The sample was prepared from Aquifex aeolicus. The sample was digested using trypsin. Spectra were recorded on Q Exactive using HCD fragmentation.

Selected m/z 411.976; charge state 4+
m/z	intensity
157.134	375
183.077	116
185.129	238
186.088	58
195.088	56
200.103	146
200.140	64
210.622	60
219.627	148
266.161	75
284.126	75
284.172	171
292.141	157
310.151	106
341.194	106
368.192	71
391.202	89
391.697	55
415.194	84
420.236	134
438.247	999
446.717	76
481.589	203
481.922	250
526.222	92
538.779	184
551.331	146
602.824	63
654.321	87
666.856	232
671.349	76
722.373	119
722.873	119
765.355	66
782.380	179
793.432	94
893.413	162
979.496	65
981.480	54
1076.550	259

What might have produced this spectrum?
IAQGAKPGEGGQLPGHK (0.99)

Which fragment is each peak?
{"157.13": "a2", "185.13": "b2", "186.09": "QG internal", "195.09": "GH internal", "200.10": "AQ internal", "200.14": "AK internal", "219.63": "y4(2+)", "266.16": "y2-H2O", "284.13": "PGE internal", "284.17": "y2", "292.14": "PGH internal", "341.19": "y3", "420.24": "y4-H2O", "438.25": "y4", "526.22": "PGEGGQ internal", "538.78": "y11(2+)", "551.33": "y5", "602.82": "y12(2+)", "666.86": "y14(2+)", "722.37": "y15-NH3(2+)", "722.87": "y15-NH3(2+) isotope", "793.43": "y8", "979.50": "y10", "1076.55": "y11"}

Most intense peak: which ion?
The identity of the m/z 438.247 peak is y4: the last 4 residues (PGHK), charge 1+.

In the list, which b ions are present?
b2.

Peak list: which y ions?
y2, y3, y4, y5, y8, y10, y11, y12 and y14.

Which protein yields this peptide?
Glutamate synthase [NADPH] large chain (gltB, A0A9D1CFA4), residues 962 to 978.